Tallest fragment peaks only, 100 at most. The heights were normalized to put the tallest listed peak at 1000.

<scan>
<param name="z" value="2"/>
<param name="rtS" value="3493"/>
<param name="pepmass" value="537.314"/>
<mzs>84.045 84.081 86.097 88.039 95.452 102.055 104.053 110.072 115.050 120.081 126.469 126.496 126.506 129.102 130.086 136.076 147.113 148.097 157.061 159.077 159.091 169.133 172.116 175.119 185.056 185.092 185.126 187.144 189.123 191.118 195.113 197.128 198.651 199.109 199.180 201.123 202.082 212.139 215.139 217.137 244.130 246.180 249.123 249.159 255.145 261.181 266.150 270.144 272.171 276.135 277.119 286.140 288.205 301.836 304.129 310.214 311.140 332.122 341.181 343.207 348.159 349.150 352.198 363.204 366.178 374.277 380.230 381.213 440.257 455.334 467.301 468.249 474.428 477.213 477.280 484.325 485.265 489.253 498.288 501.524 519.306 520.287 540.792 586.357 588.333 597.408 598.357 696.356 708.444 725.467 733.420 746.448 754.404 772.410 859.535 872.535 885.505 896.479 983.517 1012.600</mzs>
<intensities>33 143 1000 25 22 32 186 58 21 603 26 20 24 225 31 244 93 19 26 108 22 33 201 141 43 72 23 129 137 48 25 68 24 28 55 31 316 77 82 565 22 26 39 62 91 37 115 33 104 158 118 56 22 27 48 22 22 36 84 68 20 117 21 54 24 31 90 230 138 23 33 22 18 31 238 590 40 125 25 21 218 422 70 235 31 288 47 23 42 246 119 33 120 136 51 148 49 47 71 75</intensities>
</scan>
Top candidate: SNFQIPVLR
Confidence: high
Competing matches: none
Modified residues: none; Formula: C49H80N14O13; Monoisotopic mass: 1072.6029 Da; Backbone bonds with an ion: 6 of 8; Source protein: NADP-dependent oxidoreductase domain-containing protein (SMACR_05610, A0A8S8ZPD0); Species: Sordaria macrospora; Termini: one end was not made by the enzyme; Stretches of unproven order: S1-N2, P6-V7
Peak identities: Q-NH3 immonium (84.05); L/I immonium (86.10); F immonium (120.08); y1+ (175.12); b2-NH3+ (185.06); b2+ (202.08); y2+ (288.21); internal-IPV (310.21); b3-NH3+ (332.12); b3+ (349.15); y4-NH3+ (467.30); b4+ (477.21); y4+ (484.33); y5+ (597.41); y6-NH3+ (708.44); y6+ (725.47); y7+ (872.54)

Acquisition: The sample material stems from Sordaria macrospora. Conditions of this sample: strain: R19027 (wild type); genotype: wild type; genome: PRJNA391581; material: mycelium; time: 7 days; medium: BMM liquid medium; method: trypsin digestion, pH 8. The digesting enzyme was trypsin.